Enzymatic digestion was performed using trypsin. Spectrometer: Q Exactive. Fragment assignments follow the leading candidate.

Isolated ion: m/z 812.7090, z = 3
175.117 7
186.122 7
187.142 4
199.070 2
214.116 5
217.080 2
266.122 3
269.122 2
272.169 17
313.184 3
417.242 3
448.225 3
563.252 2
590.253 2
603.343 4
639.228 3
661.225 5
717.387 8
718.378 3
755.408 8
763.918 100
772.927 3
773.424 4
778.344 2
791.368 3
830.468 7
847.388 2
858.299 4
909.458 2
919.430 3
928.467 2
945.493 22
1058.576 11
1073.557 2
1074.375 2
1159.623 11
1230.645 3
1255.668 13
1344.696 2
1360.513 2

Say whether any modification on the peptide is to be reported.
Yes. The peptide carries the following: phosphorylation on S3.

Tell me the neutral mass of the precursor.
2435.105 Da, obtained as 3 × (m/z − 1.00728).

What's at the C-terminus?
R (arginine).

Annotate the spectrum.
- 175.117: y1+
- 266.122: b2+
- 417.242: y3+
- 448.225: b4-H3PO4+
- 563.252: b5-H3PO4+
- 590.253: b11-H3PO4++
- 603.343: y5+
- 639.228: b11++
- 661.225: b5+
- 717.387: y6+
- 778.344: b7-H3PO4+
- 830.468: y7+
- 858.299: b7-H2O+
- 928.467: y8-NH3+
- 945.493: y8+
- 1058.576: y9+
- 1074.375: b9-H2O+
- 1159.623: y10+
- 1230.645: y11+
- 1344.696: y12+
- 1360.513: b12-H2O+

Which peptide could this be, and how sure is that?
  HQS[Phospho]LDSQSENATIDLNSVLER, 98%

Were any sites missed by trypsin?
Missed sites: 0.

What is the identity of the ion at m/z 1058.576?
The identity of the m/z 1058.576 peak is y9+: the last 9 residues (IDLNSVLER), charge 1+.